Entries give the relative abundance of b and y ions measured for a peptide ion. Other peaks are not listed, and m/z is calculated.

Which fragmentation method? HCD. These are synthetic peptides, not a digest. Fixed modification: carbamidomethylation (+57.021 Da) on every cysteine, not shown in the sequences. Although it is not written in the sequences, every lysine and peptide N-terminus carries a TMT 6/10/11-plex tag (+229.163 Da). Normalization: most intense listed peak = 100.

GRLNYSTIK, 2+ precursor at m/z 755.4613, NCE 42
287.192 <7> [b1] / 376.276 <100> [y1]
443.293 <27> [b2] / 489.360 <27> [y2]
556.377 <9> [b3] / 590.407 <12> [y3]
670.420 <12> [b4] / 677.440 <25> [y4]
840.503 <10> [y5] / 954.546 <9> [y6]
1021.563 <16> [b7] / 1134.647 <12> [b8]

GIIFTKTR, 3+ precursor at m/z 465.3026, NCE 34
175.119 <100> [y1] / 276.167 <10> [y2]
287.192 <14> [b1] / 317.216 <7> [y3++]
367.740 <7> [y4++] / 400.276 <79> [b2]
441.274 <12> [y5++] / 497.816 <33> [y6++]
513.360 <89> [b3] / 554.358 <16> [y7++]
559.871 <96> [b6++] / 610.394 <86> [b7++]
660.428 <22> [b4] / 734.472 <6> [y4]
761.476 <4> [b5] / 881.541 <7> [y5]
994.625 <3> [y6]

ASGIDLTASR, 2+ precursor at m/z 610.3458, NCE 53
175.119 <67> [y1] / 262.151 <14> [y2]
301.207 <32> [b1] / 333.188 <9> [y3]
388.239 <27> [b2] / 434.236 <7> [y4]
445.261 <68> [b3] / 547.320 <31> [y5]
558.345 <23> [b4] / 662.347 <2> [y6]
673.372 <100> [b5] / 786.456 <4> [b6]
887.504 <1> [b7]

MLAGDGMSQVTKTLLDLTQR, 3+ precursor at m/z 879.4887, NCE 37
175.119 <32> [y1] / 303.178 <5> [y2]
361.211 <45> [b1] / 404.225 <8> [y3]
474.295 <34> [b2] / 517.309 <100> [y4]
545.332 <24> [b3] / 602.353 <7> [b4]
632.336 <13> [y5] / 658.909 <8> [y9++]
709.432 <9> [y10++] / 717.380 <43> [b5]
745.420 <10> [y6] / 758.967 <6> [y11++]
774.402 <18> [b6] / 822.996 <5> [y12++]
839.457 <16> [b12++] / 858.504 <14> [y7]
866.512 <8> [y13++] / 889.981 <15> [b13++]
905.442 <13> [b7] / 946.523 <11> [b14++]
959.552 <14> [y8] / 960.543 <46> [y15++]
992.474 <8> [b8] / 1003.065 <7> [b15++]
1046.567 <12> [y17++] / 1060.578 <48> [b16++]
1082.086 <15> [y18++] / 1117.120 <5> [b17++]
1120.533 <9> [b9] / 1138.628 <18> [y19++]
1167.644 <3> [b18++] / 1219.601 <5> [b10]
1231.674 <9> [b19++] / 1417.858 <7> [y10]

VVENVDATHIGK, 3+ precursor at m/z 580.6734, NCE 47
329.239 <46> [b1] / 342.224 <4> [y4++]
376.276 <18> [y1] / 428.307 <38> [b2]
433.297 <100> [y2] / 546.381 <49> [y3]
557.350 <43> [b3] / 671.393 <60> [b4]
683.440 <7> [y4] / 770.461 <7> [b5]
784.488 <2> [y5] / 885.488 <32> [b6]
956.525 <8> [b7] / 1057.573 <3> [b8]

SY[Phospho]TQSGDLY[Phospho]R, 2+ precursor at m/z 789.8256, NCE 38
175.119 <38> [y1] / 317.202 <14> [b1]
418.149 <9> [y2] / 531.233 <62> [y3]
560.232 <7> [b2] / 646.260 <5> [y4]
661.280 <7> [b3] / 703.281 <9> [y5]
789.338 <36> [b4] / 790.313 <100> [y6]
876.370 <3> [b5] / 933.392 <4> [b6]
1019.419 <5> [y8] / 1048.419 <36> [b7]
1161.503 <6> [b8] / 1262.449 <2> [y9]
1404.532 <4> [b9]

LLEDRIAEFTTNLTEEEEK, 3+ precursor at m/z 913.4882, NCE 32
343.254 <24> [b1] / 376.276 <80> [y1]
428.758 <16> [b5++] / 456.338 <8> [b2]
485.300 <6> [b6++] / 505.318 <44> [y2]
520.819 <7> [b7++] / 585.340 <27> [b8++]
634.361 <44> [y3] / 658.874 <15> [b9++]
700.408 <36> [b4] / 709.398 <24> [b10++]
759.922 <16> [b11++] / 763.404 <50> [y4]
816.943 <100> [b12++] / 873.485 <79> [b13++]
892.446 <60> [y5] / 924.009 <47> [b14++]
988.531 <24> [b15++] / 993.494 <74> [y6]
1020.028 <32> [y15++] / 1053.052 <24> [b16++]
1077.542 <23> [y16++] / 1106.578 <14> [y7]
1117.573 <15> [b17++] / 1182.094 <16> [b18++]
1198.605 <12> [y18++]

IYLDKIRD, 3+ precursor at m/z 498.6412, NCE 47
134.045 <3> [y1] / 290.146 <16> [y2]
343.254 <100> [b1] / 380.748 <29> [y4++]
403.230 <11> [y3] / 438.261 <2> [y5++]
494.803 <3> [y6++] / 506.318 <74> [b2]
546.347 <25> [b5++] / 576.335 <9> [y7++]
619.402 <17> [b3] / 734.429 <52> [b4]
760.488 <6> [y4] / 875.515 <3> [y5]
988.599 <4> [y6] / 1151.662 <5> [y7]

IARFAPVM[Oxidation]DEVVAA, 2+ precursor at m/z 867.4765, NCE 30
161.092 <6> [y2] / 260.160 <4> [y3]
414.291 <4> [b2] / 492.813 <2> [b7++]
566.331 <2> [b8++] / 623.844 <25> [b9++]
688.366 <47> [b10++] / 737.900 <79> [b11++]
787.434 <100> [b12++] / 788.498 <5> [b5]
822.953 <53> [b13++] / 984.619 <2> [b7]
1246.682 <2> [b9] / 1320.662 <1> [y12]
1375.724 <3> [b10] / 1474.793 <4> [b11]
1573.861 <1> [b12]

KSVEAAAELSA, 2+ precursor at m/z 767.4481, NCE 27
177.087 <4> [y2] / 290.171 <2> [y3]
487.308 <5> [b5++] / 522.826 <15> [b6++]
558.345 <23> [b7++] / 587.428 <1> [b1]
622.866 <100> [b8++] / 679.408 <50> [b9++]
722.924 <23> [b10++] / 902.571 <1> [b4]
973.608 <1> [b5] / 1044.645 <2> [b6]
1115.682 <2> [b7] / 1244.725 <4> [b8]

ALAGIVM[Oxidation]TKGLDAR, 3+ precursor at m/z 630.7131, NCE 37
175.119 <10> [y1] / 246.156 <100> [y2]
301.207 <13> [b1] / 361.183 <1> [y3]
414.291 <10> [b2] / 444.777 <9> [y6++]
485.328 <8> [b3] / 495.301 <2> [y7++]
531.289 <2> [y5] / 542.350 <15> [b4]
655.434 <17> [b5] / 680.425 <1> [b9++]
738.924 <1> [y12++] / 754.502 <7> [b6]
795.466 <1> [y13++] / 822.992 <13> [b12++]
858.510 <1> [b13++] / 989.594 <1> [y7]

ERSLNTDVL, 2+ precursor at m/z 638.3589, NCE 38
132.102 <2> [y1] / 231.170 <2> [y2]
359.213 <1> [b1] / 415.240 <3> [b5++]
465.764 <2> [b6++] / 523.277 <100> [b7++]
572.812 <7> [b8++] / 829.473 <1> [b5]
1045.548 <7> [b7]

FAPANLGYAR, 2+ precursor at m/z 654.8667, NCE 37
175.119 <65> [y1] / 246.156 <6> [y2]
377.239 <87> [b1] / 409.219 <5> [y3]
448.276 <80> [b2] / 466.241 <12> [y4]
466.751 <3> [y9++] / 545.328 <3> [b3]
579.325 <8> [y5] / 616.366 <17> [b4]
693.368 <9> [y6] / 730.409 <69> [b5]
764.405 <9> [y7] / 843.493 <14> [b6]
861.458 <100> [y8] / 900.514 <48> [b7]
932.495 <67> [y9] / 1063.577 <13> [b8]